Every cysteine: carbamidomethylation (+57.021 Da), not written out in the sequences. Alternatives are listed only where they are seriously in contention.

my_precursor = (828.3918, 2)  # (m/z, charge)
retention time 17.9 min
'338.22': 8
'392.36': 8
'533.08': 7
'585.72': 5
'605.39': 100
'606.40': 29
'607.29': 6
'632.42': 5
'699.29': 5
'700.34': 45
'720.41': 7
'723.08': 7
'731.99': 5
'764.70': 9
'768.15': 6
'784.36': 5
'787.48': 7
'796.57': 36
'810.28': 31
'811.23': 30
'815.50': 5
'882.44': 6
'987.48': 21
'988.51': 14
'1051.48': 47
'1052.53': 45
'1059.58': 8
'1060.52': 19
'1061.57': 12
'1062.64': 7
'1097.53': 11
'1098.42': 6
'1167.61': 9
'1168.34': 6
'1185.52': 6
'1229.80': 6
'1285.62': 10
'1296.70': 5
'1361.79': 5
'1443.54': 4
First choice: LVM(ox)EDGKM(ox)DPVAYR (99%)
Mods: oxidation on M3 and oxidation on M8
Chemical formula: C70H114N18O24S2
Precursor mass error: -0.3 ppm
Explained intensity: 43%
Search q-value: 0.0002
Source protein: Glutamine--tRNA ligase (QARS1, P47897)
Residues: 406-419
Measured neutral mass: 1654.769 Da
Peak identities: 338.22 y2+, 392.36 y3-NH3+, 605.39 y5+, 606.40 y5+ isotope, 720.41 y6+, 1051.48 b9+, 1052.53 y9+, 1167.61 y10+, 1296.70 y11+, 1443.54 y12+

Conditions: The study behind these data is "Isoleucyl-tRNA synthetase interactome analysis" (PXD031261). The sample originates from Homo sapiens. Recorded for this sample: strain: HEK293T; material: cells (anti-Flag affinity purification eluate); treatment: bait: Flag-tagged IARS1 construct; extract: anti-Flag immunoprecipitation, in-gel trypsin digest. The digestion used trypsin. Spectra were acquired on Orbitrap Fusion Lumos. Low-resolution MS/MS; allow 0.5 m/z on fragment masses.